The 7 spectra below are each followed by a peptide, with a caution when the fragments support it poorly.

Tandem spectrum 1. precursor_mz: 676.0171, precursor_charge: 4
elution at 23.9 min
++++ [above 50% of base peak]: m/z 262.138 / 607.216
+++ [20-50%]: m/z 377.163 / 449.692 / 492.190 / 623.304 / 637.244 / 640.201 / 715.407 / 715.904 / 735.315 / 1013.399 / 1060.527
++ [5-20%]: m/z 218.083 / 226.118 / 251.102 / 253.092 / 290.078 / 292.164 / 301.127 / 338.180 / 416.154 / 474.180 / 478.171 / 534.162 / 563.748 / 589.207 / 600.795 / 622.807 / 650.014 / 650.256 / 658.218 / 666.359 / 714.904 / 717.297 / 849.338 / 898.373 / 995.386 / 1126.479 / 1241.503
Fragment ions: none
Possible peptides: no confident match
Measured neutral mass: 2700.039 Da

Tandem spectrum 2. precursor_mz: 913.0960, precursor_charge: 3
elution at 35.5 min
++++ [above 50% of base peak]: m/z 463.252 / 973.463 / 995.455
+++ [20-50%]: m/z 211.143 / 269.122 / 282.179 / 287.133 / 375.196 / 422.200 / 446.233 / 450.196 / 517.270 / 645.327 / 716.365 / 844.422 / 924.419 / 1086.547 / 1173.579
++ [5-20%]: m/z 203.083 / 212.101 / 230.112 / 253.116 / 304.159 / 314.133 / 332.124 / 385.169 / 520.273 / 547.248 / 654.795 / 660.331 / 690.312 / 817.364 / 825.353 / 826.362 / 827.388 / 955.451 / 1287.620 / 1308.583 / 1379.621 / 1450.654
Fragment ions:
y2 304.159
y3 375.196
y4 446.233
y5 517.270
y6 645.327
y7 716.365
y8 844.422
y9 973.463
y10 1086.547
y11 1173.579
y12 1287.620
b2 203.083
b3 332.124
b7 825.353
b8 924.419
b9 995.455
b12 1308.583
b12^2 654.795
b13 1379.621
b13^2 690.312
b14 1450.654
b16^2 826.362
y2-17 287.133
y8-17 827.388
y9-18 955.451
b16-18^2 817.364
internal PSE 314.133
internal APSE 385.169
Possible peptides:
#1 MAEIGEH(+57.02)VAPSEAANSLEQAQAAAER (0.55)
#2 MAEIGE(+57.02)HVAPSEAANSLEQAQAAAER (0.15)
#3 other (0.30)
Measured neutral mass: 2736.266 Da

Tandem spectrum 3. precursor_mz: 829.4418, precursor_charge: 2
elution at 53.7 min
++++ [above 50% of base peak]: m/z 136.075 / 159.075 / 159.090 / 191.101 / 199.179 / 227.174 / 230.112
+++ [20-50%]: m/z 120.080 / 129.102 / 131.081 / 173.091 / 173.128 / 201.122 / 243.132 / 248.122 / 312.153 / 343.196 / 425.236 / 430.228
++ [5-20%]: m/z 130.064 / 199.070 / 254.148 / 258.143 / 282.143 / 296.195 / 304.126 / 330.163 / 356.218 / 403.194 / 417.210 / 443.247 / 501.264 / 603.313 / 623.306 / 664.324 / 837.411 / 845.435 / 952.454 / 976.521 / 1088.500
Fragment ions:
y2 191.101
y3 248.122
b2 227.174
b3 356.218
b4 443.247
b9 976.521
y2-18 173.091
y3-18 230.112
y4-18 343.196
y5-18 430.228
y6-18 501.264
y7-18 664.324
b4-18 425.236
b8-18 845.435
a2 199.179
internal AS-28 131.081
internal AS 159.075
internal SL-28 173.128
internal SL 201.122
internal LE 243.132
internal SLG 258.143
internal LES-18 312.153
internal LES 330.163
immonium Y 136.075
Possible peptides:
#1 LLESLGYSLYASLGTA (0.90)
Modifications: none
Source protein: Multifunctional protein CAD (CAD, P27708)
Position in protein: 1334-1349
Measured neutral mass: 1656.869 Da

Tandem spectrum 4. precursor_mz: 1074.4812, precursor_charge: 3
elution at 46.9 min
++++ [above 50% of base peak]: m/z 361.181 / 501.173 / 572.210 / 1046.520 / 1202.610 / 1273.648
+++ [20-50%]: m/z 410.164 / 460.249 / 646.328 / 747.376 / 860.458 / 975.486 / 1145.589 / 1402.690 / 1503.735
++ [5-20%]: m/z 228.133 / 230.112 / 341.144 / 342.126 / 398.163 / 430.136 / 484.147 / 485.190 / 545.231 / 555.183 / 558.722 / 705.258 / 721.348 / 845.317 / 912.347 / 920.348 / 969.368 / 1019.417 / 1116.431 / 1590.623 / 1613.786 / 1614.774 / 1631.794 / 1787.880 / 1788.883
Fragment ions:
y3 361.181
y4 460.249
y5 646.328
y6 747.376
y7 860.458
y8 975.486
y9 1046.520
y10 1145.589
y11 1202.610
y12 1273.648
y13 1402.690
y14 1503.735
y15 1631.794
y17 1787.880
b3 430.136
b4 501.173
b5 572.210
b8 912.347
b9 969.368
b10 1116.431
b15 1590.623
y15-18 1613.786
y15-17 1614.774
internal VQ 228.133
internal QT 230.112
internal PNE 341.144
internal PNEG 398.163
internal PNEGF 545.231
internal PNEGFC(+57.02) 705.258
y17+i 1788.883
Possible peptides:
#1 (+57.02)-DPC(+57.02)AAPNEGFC(+57.02)SAGVQTEAGVADLTWVGER (0.65)
#2 D(+57.02)PC(+57.02)AAPNEGFC(+57.02)SAGVQTEAGVADLTWVGER (0.05)
#3 other (0.30)
Measured neutral mass: 3220.422 Da

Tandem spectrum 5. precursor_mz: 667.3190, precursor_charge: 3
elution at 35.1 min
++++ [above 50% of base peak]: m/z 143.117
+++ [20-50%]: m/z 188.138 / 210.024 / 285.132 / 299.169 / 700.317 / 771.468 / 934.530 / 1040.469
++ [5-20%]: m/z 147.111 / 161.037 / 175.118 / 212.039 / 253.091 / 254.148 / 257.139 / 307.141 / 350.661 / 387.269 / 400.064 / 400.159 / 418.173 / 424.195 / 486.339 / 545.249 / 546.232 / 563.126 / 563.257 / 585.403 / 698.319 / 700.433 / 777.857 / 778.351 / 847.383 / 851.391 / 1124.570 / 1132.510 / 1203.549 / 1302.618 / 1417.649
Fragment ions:
y1 147.111
y2 307.141
y4 563.257
y5 700.317
y5^2 350.661
y6 847.383
y6^2 424.195
y9 1132.510
y10 1203.549
y11 1302.618
y12 1417.649
y13^2 777.857
y14^2 851.391
b2 299.169
b5 698.319
b9 1040.469
y3-17 418.173
y4-18 545.249
y4-17 546.232
a1 143.117
internal HD 253.091
internal FH-28 257.139
internal FH 285.132
internal FHD 400.159
Possible peptides:
#1 (+57.02)-LQFHDVAGDIFHQQC(+57.02)K (0.70)
#2 other (0.30)
Measured neutral mass: 1998.935 Da

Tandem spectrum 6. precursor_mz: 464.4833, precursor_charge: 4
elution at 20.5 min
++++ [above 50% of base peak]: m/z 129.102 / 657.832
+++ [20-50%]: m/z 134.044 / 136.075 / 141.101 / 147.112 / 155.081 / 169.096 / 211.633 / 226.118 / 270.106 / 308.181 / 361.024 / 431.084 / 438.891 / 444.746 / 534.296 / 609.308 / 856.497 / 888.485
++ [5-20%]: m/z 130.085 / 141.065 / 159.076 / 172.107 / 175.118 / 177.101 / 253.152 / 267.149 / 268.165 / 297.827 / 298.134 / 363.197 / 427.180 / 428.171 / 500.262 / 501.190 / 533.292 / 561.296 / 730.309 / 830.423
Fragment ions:
y1 175.118
y4 534.296
y7 888.485
y7^2 444.746
y10^2 609.308
y11^2 657.832
y11^3 438.891
b2 159.076
b5 428.171
y8-18^2 500.262
b2-18 141.065
internal PGL 268.165
internal DPG 270.106
internal PAEE 427.180
Possible peptides:
#1 ASDPGLPAEEPKEK(+57.02)SSR (0.35)
#2 other (0.65)
Measured neutral mass: 1853.904 Da

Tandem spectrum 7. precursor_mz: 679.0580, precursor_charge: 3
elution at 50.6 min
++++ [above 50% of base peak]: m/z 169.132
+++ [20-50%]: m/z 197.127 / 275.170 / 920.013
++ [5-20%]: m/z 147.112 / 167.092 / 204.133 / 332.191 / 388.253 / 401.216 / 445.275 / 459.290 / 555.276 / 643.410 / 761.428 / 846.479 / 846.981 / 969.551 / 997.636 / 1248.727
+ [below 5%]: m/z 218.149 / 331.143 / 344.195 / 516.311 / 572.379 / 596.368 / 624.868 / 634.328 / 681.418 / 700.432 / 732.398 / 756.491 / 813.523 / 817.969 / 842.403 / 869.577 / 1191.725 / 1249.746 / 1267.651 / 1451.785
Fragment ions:
y1 147.112
y12^2 761.428
y13^2 817.969
b4 401.216
Possible peptides:
#1 GKQSLETIC(+57.02)LLLAYK(+57.02)IK (0.15)
#2 GKQSLE(+57.02)TIC(+57.02)LLLAYKIK (0.10)
#3 other (0.75)
Measured neutral mass: 2034.152 Da

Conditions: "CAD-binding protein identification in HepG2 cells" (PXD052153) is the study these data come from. Organism: Homo sapiens. Sample details: strain: HepG2; material: cell lysate; genotype: stable expression of FLAG-tagged CAD; treatment: pull-down with bait FLAG-CAD; extract: anti-FLAG M2 affinity purification, on-bead tryptic digest. Enzymatic digestion was performed using trypsin. MS2 spectra: HCD, acquired on Q Exactive.